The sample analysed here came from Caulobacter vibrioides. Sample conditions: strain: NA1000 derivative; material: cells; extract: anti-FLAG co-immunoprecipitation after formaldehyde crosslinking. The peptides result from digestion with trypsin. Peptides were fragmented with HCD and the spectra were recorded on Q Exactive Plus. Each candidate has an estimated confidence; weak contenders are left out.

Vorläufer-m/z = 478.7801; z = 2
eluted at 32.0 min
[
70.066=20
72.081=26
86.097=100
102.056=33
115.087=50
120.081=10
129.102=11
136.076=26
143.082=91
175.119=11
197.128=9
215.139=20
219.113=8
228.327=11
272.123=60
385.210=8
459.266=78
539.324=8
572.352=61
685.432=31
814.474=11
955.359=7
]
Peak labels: imm(L/I) at 86.097; imm(E) at 102.056; a(2) at 115.087; b(2) at 143.082; y(1) at 175.119; b(3) at 272.123; b(4) at 385.210; y(4) at 459.266; y(5) at 572.352; y(6) at 685.432; y(7) at 814.474
Assignment: AAEILGLNR
Match confidence: secure
Calculated mass: 955.5451 Da; Mass error: +0.6 ppm; Bonds covered: 5 of 8; Source protein: DNA-binding transcriptional regulator NtrC (ntrC, A0A0H3C8A1)